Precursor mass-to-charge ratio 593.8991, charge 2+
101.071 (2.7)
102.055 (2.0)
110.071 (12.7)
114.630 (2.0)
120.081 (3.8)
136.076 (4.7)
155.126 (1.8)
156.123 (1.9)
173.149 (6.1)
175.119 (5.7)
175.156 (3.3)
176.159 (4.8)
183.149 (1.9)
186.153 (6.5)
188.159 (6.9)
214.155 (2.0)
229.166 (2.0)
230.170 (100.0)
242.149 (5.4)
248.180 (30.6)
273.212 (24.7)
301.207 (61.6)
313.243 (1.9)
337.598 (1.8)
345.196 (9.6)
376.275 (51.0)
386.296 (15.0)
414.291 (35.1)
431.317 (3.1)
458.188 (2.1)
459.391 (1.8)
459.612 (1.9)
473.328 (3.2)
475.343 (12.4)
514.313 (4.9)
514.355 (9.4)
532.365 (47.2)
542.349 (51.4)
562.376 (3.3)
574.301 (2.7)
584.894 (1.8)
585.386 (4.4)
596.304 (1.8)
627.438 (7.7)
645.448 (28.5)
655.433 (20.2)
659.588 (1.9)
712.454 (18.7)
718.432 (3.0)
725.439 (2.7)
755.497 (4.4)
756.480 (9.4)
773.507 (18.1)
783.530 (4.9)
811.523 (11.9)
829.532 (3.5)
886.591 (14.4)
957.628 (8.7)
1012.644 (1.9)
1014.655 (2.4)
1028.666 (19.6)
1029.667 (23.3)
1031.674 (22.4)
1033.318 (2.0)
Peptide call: (+229.16)-AIQIGVK(+229.16) 99%
Modified residues: a TMT 6/10/11-plex tag on the N-terminus and a TMT 6/10/11-plex tag on K7; Molecular formula: C49[13C]8H101N11[15N]2O13; Share of listed intensity explained: 71%; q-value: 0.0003; From protein: Deoxyribonuclease TATDN1 (Tatdn1, Q6P8M1); Residues: 39-45; Taxon: Mus musculus
Identified fragments:
101.071	immonium Q
214.155	int. IQ-CO
230.170	intact tag
242.149	int. IQ
273.212	a1
301.207	b1
376.275	y1
386.296	a2
414.291	b2
475.343	y2
514.355	a3
532.365	y3
542.349	b3
584.894	precursor-H2O(2+)
585.386	precursor-NH3(2+)
627.438	y4-H2O
645.448	y4
655.433	b4
712.454	b5
756.480	y5-NH3
773.507	y5
783.530	a6
811.523	b6
886.591	y6

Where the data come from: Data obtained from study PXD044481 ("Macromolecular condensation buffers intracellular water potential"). The sample under study is from Mus musculus. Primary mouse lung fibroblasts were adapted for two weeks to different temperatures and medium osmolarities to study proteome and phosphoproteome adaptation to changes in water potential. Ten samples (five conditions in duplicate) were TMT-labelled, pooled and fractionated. The sample: material: primary lung fibroblasts; tmt channels: control, hypoosmotic, hyperosmotic, low temperature, high temperature (duplicates) mixed in one run. The digest was prepared with trypsin. Mass spectrometer: Q Exactive. Fragmentation method: HCD.